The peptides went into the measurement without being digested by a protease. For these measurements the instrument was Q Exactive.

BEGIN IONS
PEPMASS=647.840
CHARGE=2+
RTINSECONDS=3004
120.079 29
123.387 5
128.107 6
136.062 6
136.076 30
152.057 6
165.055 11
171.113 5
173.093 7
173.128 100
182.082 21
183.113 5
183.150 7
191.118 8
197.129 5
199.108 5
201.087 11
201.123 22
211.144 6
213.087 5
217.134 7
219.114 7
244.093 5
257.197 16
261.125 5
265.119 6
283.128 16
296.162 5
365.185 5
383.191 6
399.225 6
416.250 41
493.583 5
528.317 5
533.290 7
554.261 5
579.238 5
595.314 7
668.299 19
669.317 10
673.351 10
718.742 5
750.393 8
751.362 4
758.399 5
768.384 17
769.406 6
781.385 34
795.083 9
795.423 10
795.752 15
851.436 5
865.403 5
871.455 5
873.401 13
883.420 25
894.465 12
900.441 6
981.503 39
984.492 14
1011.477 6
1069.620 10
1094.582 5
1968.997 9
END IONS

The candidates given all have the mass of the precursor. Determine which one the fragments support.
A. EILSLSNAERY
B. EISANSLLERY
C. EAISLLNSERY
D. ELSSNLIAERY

The answer is EAISLLNSERY, option C. Tally of matched b and y ions: 1 for A, 2 for B, 8 for C and 1 for D.

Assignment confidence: 99%
Fragment ions: 182.082 = y1 | 554.261 = y4 | 668.299 = y5 | 781.385 = y6 | 894.465 = y7 | 981.503 = y8 | 1094.582 = y9 | 201.087 = b2 | 296.162 = b3-H2O | 383.191 = b4-H2O | 173.093 = a2 | 136.076 = imm. Y
Likely interfering peptide: TPIQDNVDQTY, charge 2, m/z 647.30; its peaks: 199.108 = b2 | 283.128 = y2 | 669.317 = b6 | 768.384 = b7 | 883.420 = b8 | 1011.477 = b9